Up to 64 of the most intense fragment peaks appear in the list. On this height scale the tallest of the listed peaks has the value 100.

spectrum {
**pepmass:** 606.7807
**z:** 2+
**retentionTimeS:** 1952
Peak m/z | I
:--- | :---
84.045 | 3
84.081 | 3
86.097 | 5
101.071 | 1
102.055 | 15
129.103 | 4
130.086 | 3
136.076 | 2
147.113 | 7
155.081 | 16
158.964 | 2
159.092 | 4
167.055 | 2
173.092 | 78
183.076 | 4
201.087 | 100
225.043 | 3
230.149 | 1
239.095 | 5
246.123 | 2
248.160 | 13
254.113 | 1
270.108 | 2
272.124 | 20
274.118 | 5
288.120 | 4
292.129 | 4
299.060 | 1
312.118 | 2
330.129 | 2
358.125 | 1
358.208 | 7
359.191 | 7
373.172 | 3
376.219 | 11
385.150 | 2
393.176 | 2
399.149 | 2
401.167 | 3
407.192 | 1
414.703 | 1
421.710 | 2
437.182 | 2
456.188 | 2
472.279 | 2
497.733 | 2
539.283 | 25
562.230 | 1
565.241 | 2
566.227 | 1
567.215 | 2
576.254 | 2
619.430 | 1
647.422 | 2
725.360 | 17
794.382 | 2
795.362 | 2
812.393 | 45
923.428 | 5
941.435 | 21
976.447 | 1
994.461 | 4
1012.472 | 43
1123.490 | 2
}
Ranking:
1. AEAESWYQTK [near certain, 99%]
PTMs: none; Molecular formula: C54H77N13O19; Error: +0.8 ppm; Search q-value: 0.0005; Neutral mass: 1211.547 Da
Peak labels: 84.05 (immonium E-H2O), 84.08 (immonium K-NH3), 101.07 (immonium Q), 102.06 (immonium E), 129.10 (y1-H2O), 130.09 (y1-NH3), 136.08 (immonium Y), 147.11 (y1), 159.09 (immonium W), 173.09 (a2), 183.08 (b2-H2O), 201.09 (b2), 230.15 (y2-H2O), 246.12 (internal-SW-CO), 248.16 (y2), 254.11 (b3-H2O), 270.11 (internal-AES-H2O), 272.12 (b3), 274.12 (internal-SW), 288.12 (internal-AES), 292.13 (internal-YQ), 312.12 (internal-EAE-H2O), 330.13 (internal-EAE), 358.21 (y3-H2O), 359.19 (y3-NH3), 373.17 (a4), 376.22 (y3), 393.18 (internal-YQT), 401.17 (b4), 437.18 (internal-SWY), 497.73 (y8-H2O^2), 539.28 (y4), 565.24 (internal-SWYQ), 566.23 (internal-ESWY), 725.36 (y5), 794.38 (y6-H2O), 795.36 (y6-NH3), 812.39 (y6), 923.43 (y7-H2O), 941.44 (y7), 994.46 (y8-H2O), 1012.47 (y8)

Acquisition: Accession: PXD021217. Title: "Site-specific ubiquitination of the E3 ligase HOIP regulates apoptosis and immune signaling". The analysed material came from Homo sapiens. The sample: strain: HEK293T; material: cells; extract: GST-linear TUBE pulldown, in-gel tryptic digest. Enzyme used for proteolysis: trypsin. Measured on Q Exactive (HCD).